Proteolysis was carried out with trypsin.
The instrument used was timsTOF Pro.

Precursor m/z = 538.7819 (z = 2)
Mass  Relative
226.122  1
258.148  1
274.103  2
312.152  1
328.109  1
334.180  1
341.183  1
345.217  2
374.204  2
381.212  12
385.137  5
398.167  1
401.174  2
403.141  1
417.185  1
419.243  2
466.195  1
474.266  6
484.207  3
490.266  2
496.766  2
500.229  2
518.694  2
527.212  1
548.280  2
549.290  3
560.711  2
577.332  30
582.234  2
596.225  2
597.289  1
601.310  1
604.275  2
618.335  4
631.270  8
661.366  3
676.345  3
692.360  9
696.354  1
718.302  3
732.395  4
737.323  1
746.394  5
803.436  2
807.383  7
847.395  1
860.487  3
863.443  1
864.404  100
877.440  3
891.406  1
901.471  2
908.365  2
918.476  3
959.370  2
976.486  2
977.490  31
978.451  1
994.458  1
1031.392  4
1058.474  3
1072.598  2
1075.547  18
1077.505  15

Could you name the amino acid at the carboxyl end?
That is lysine (K).

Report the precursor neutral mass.
Mass (neutral) 1075.549 Da, computed as (m/z − 1.00728) × 2.

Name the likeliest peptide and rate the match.
VIGDDPVFSK (prob. 99%)

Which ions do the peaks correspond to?
m/z 312.152: int DPV
m/z 381.212: y3
m/z 385.137: int GDDP
m/z 500.229: b5
m/z 577.332: y5
m/z 597.289: b6
m/z 692.360: y6
m/z 696.354: b7
m/z 807.383: y7
m/z 864.404: y8
m/z 977.490: y9

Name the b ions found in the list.
b5, b6 and b7.

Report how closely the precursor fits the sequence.
The calculated m/z is 538.7848, so the error is -5.3 ppm.

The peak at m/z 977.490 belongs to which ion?
The peak at m/z 977.490 comes from y9, that is, the last 9 residues (IGDDPVFSK), charge 1+.

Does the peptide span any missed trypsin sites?
No missed cleavages.